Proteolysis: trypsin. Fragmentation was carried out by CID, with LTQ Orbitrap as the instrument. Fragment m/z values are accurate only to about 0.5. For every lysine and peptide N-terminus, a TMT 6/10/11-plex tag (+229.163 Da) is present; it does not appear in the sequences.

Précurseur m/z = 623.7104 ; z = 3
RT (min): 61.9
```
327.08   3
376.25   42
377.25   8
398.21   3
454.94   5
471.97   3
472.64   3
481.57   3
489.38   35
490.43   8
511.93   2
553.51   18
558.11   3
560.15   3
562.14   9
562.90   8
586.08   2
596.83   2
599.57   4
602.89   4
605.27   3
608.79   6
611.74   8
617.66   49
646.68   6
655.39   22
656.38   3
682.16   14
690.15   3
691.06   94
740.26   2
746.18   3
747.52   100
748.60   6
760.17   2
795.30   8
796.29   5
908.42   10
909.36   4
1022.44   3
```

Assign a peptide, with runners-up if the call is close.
{"PQNLLINTEGAIK": "99%"}

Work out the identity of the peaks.
376.25 is y(1) +K, 489.38 is y(2) +I, 560.15 is y(3) +A, 746.18 is y(5) +EG, 327.08 is b(1) +P, 682.16 is b(4) +QNL, 795.30 is b(5) +L, 908.42 is b(6) +I, 1022.44 is b(7) +N, 562.14 is b(8)^2 +T, 655.39 is b(10)^2 +EG, 691.06 is b(11)^2 +A, 747.52 is b(12)^2 +I, 553.51 is b(8)-18^2, 377.25 is y(1) iso1, 490.43 is y(2) iso1, 909.36 is b(6) iso1

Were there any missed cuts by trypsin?
The peptide contains none.

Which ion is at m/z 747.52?
The m/z 747.52 peak is b(12)^2, meaning the first 12 residues (PQNLLINTEGAI), charge 2+.

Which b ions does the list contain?
b1, b4, b5, b6, b7, b8, b10, b11 and b12.